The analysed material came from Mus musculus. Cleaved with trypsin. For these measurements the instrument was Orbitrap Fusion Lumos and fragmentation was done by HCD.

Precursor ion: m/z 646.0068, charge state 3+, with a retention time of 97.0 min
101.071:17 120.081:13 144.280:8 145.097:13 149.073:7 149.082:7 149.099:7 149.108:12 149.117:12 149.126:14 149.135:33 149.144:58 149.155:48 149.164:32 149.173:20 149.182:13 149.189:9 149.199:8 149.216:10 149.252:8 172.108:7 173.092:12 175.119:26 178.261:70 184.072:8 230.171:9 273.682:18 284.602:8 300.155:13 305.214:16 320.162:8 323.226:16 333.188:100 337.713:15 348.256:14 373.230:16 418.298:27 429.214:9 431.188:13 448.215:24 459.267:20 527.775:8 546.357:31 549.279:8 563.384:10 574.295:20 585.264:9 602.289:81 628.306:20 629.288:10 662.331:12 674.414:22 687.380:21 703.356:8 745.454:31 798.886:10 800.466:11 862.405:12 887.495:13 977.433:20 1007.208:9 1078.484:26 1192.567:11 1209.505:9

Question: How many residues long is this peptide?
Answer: Residue count: 14.

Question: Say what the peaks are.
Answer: 745.454 [b4+], 546.357 [b2+], 418.298 [b1+], 1078.484 [y9+], 175.119 [y1+], 674.414 [b3+], 977.433 [y8+], 101.071 [imm(Q)], 305.214 [tag ion], 862.405 [y7+], 662.331 [y5+]

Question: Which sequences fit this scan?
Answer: [+304.2071]-LQQALTDAENEIMR
Estimated probability: 90%
Next best: none close

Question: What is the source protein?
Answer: Thyroid hormone receptor interactor 11 (Trip11, B2RY51), residues 390 to 403.

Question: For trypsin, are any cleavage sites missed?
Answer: None.

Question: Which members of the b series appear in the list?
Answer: b1, b2, b3 and b4.